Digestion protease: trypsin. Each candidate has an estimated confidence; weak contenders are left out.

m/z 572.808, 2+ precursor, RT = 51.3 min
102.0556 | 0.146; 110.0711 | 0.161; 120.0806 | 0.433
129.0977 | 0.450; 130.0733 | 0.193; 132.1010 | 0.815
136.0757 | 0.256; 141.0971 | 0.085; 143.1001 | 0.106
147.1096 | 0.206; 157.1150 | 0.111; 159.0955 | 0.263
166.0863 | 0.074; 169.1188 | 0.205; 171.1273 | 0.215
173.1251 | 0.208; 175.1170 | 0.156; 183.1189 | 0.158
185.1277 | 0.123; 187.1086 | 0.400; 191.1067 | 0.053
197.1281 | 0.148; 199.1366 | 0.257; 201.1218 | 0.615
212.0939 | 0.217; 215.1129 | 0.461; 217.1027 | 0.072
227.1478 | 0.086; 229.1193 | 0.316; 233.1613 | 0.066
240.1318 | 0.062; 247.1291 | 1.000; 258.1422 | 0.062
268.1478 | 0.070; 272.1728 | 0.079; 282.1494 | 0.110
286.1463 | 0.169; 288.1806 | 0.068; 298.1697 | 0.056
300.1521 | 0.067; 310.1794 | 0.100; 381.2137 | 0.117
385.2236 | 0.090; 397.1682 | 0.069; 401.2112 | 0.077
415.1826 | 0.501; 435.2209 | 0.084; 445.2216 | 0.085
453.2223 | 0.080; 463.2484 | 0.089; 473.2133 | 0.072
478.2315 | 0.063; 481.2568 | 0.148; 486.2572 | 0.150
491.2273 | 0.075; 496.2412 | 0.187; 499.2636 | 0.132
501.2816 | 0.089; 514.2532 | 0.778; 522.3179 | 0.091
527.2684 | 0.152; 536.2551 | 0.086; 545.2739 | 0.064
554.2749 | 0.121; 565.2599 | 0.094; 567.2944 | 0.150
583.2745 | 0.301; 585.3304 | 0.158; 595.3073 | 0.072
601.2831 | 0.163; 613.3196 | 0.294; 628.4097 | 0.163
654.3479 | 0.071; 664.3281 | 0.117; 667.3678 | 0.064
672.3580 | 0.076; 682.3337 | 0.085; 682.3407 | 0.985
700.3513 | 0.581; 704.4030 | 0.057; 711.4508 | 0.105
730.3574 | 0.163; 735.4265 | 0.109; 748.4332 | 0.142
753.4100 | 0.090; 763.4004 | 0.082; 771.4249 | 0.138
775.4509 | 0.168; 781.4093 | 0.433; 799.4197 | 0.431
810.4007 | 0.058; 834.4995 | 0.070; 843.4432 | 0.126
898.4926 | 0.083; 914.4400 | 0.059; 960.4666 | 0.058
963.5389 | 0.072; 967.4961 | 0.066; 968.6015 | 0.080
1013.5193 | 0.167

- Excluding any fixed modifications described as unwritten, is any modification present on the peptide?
  No, nothing to report.

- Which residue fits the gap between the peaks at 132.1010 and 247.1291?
  The observed gap, 115.0281, agrees with the residue mass of aspartate (D), 115.0269.

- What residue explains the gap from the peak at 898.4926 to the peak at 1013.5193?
  Observed difference: 115.0267. Matching residue: aspartate (D). Residue mass: 115.0269.

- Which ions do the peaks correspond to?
  132.1010 [y1 +L], 247.1291 [y2 +D], 197.1281 [b2 +VP], 514.2532 [b5 +TTD], 613.3196 [b6 +V], 700.3513 [b7 +S], 799.4197 [b8 +V], 898.4926 [b9 +V], 1013.5193 [b10 +D], 229.1193 [y2-H2O], 381.2137 [b4-H2O], 496.2412 [b5-H2O], 595.3073 [b6-H2O], 682.3407 [b7-H2O], 781.4093 [b8-H2O], 486.2572 [a5], 672.3580 [a7], 771.4249 [a8], 415.1826 [int. PTTD], 601.2831 [int. PTTDVS]

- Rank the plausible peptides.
  VPTTDVSVVDL
Probability correct: 0.98

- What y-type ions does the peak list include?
  y1 and y2.

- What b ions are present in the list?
  b2, b5, b6, b7, b8, b9 and b10.